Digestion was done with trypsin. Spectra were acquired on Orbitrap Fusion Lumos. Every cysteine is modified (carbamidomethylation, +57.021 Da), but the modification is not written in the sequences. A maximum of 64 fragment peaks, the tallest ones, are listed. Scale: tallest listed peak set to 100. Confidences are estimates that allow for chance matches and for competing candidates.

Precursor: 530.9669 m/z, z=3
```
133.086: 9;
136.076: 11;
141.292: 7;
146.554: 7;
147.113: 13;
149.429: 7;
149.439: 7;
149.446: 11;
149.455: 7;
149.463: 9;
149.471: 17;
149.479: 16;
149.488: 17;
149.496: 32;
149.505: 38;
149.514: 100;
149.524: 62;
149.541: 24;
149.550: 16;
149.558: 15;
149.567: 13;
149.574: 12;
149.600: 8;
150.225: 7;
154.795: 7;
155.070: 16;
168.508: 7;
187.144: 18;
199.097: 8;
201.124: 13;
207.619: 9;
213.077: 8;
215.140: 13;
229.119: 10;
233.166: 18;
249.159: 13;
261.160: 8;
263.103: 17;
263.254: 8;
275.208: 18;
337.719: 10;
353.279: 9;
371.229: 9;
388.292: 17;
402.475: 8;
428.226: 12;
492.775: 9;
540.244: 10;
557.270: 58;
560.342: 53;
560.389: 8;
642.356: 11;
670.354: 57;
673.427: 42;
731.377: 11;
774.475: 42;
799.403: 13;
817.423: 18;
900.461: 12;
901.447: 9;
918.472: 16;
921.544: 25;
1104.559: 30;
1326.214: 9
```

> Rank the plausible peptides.
KGNQEIFTLGDIKK
ID confidence: near certain, 99%

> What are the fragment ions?
y1 147.113; y2 275.208; y3 388.292; b4 428.226; b5-17 540.244; b5 557.270; y5 560.342; a6 642.356; b6 670.354; y6 673.427; y7 774.475; b7 817.423; b8-18 900.461; b8-17 901.447; b8 918.472; y8 921.544

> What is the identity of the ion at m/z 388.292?
Assignment for m/z 388.292: y3, i.e. the last 3 residues (IKK), charge 1+.

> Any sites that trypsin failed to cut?
2 left uncut: after K1 and K13.

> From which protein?
Uncharacterized protein (PBANKA_1214700, A0A509AQA5), residues 379 to 392.

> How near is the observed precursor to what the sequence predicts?
Calculation gives m/z 530.9665, hence an error of +0.7 ppm.